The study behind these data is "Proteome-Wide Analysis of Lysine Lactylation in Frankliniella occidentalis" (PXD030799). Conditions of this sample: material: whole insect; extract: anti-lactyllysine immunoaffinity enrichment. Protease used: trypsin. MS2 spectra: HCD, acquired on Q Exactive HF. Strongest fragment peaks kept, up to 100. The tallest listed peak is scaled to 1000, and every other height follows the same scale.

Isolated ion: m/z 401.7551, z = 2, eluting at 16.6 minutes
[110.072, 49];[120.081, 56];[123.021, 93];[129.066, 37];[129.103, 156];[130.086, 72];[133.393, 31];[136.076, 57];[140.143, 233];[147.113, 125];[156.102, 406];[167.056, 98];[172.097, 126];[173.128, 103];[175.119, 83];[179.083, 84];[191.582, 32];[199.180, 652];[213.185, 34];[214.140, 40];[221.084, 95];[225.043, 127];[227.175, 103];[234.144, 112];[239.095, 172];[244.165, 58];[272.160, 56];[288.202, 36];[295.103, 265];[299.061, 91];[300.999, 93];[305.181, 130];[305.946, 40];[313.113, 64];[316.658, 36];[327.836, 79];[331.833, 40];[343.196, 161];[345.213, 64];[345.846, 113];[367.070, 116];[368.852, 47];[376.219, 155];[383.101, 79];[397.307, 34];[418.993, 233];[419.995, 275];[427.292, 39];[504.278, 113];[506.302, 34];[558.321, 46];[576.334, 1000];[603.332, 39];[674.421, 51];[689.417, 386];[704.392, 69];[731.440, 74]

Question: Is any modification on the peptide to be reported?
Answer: Yes, the peptide bears lactylation on K3.

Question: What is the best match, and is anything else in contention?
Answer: LIK[+72.0211]AASK
Match confidence: 85%
Competing matches: none in contention

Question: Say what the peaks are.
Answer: 147.113: y1 +K, 234.144: y2 +S, 305.181: y3 +A, 376.219: y4 +A, 576.334: y5 +K[+72.0211], 689.417: y6 +I, 345.213: y6++, 227.175: b2 +LI, 427.292: b3 +K[+72.0211], 129.103: y1-H2O, 130.086: y1-NH3, 558.321: y5-H2O, 199.180: a2, 343.196: internal K[+72.0211]AA